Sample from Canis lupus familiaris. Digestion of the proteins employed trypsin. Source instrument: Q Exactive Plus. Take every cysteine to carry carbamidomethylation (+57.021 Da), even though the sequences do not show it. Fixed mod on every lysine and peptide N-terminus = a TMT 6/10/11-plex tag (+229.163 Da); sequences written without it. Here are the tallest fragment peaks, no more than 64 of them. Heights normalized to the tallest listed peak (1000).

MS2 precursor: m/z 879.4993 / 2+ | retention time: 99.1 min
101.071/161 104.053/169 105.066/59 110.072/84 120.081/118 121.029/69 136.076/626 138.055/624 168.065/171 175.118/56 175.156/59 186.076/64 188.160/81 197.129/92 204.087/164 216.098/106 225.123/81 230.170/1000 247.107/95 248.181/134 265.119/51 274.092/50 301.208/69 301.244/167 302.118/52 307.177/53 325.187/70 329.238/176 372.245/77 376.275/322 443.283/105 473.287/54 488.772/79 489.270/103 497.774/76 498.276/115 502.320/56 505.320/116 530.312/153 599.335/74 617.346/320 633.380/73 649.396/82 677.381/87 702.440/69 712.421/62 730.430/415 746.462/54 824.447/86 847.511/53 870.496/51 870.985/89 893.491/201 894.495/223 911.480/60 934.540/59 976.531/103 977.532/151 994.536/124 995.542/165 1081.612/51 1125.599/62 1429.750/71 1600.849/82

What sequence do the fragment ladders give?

Neutral precursor mass: 1756.984 Da, from m/z 879.4993 at charge 2+.

The y series is read from the C-terminus and starts from water plus a proton (19.018):
y1 376.275: +357.257 = K(+229.16)
y2 505.320: +129.045 = E
y3 633.380: +128.060 = Q
y4 746.462: +113.082 = L/I
y5 847.511: +101.049 = T
y6 934.540: +87.029 = S
y7 1081.612: +147.072 = F
y ion 1429.750: +348.138 = a stretch of undetermined residues
What remains between the final y ion and the whole peptide (MH+)? 328.24 = V with the terminal +229.16

b series read N-terminus first; origin at a proton (1.007):
b1 329.238: +328.231 = V with the terminal +229.16
b2 443.283: +114.045 = N
b3 530.312: +87.029 = S
b4 677.381: +147.069 = F
b5 824.447: +147.066 = F
b6 911.480: +87.033 = S
b8 1125.599: +214.119 = a gap that could be L/I + T
Last b ion to whole peptide (MH+, less water): 614.38 = a stretch of undetermined residues

The assignment is VNSFFSTLQEK, and calculation gives its mass as 1756.977 Da. Note that the steps do not separate L from I.

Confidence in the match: 0.99
Peaks accounted for: 376.275 [y1 +K] | 505.320 [y2 +E] | 633.380 [y3 +Q] | 746.462 [y4 +L] | 847.511 [y5 +T] | 934.540 [y6 +S] | 1081.612 [y7 +F] | 1429.750 [y10 +NSF] | 329.238 [b1 +V] | 443.283 [b2 +N] | 530.312 [b3 +S] | 677.381 [b4 +F] | 824.447 [b5 +F] | 911.480 [b6 +S] | 1125.599 [b8 +TL] | 301.244 [a1] | 502.320 [a3] | 870.496 [prec-H2O(2+)] | 870.985 [prec-NH3(2+)] | 101.071 [imm. Q] | 120.081 [imm. F] | 230.170 [tag ion]